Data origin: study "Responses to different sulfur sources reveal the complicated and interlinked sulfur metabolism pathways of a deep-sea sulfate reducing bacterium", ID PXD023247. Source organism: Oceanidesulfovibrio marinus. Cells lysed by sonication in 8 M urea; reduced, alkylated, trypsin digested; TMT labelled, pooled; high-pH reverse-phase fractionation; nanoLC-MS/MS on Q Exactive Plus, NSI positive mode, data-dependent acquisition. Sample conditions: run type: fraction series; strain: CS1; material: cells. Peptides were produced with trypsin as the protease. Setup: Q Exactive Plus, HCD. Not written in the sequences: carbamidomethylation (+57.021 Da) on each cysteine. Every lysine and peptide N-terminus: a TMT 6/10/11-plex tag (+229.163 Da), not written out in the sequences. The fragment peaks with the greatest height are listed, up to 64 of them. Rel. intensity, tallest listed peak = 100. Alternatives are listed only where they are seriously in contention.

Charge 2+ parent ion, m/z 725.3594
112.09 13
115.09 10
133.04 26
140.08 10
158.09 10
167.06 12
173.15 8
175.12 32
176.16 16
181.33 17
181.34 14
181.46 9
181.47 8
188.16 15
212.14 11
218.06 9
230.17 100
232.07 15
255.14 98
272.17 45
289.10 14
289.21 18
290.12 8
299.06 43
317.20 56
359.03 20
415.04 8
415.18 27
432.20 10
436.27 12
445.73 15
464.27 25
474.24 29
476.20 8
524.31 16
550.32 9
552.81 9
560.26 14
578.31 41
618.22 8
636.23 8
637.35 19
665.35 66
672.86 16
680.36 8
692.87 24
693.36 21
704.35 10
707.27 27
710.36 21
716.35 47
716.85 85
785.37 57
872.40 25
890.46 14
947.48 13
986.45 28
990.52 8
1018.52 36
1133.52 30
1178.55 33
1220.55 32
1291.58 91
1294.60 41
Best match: SFNSPQGACPR, 0.99
Modifications: only the fixed ones | Chemical formula: C58[13C]4H97N18[15N]O19S | Precursor error: +0.6 ppm | Cleavage: one end was not made by the enzyme | Order not fixed by the main ion series: P5-Q6
Matched peaks: Imm-R-NH3 112.09; Imm-C(cam) 133.04; y1-NH3+ 158.09; y1+ 175.12; intact tag 230.17; AC internal 232.07; y2-NH3+ 255.14; y2+ 272.17; GAC internal 289.10; a1+ 289.21; b1+ 317.20; y3-NH3+ 415.18; y3+ 432.20; a2+ 436.27; b2+ 464.27; a3+ 550.32; y5+ 560.26; b3+ 578.31; a4+ 637.35; b4+ 665.35; prec-H2O++ 716.35; prec-NH3++ 716.85; y7+ 785.37; y8+ 872.40; b6+ 890.46; b7+ 947.48; y9+ 986.45; a8+ 990.52; b8+ 1018.52; y10+ 1133.52; b9+ 1178.55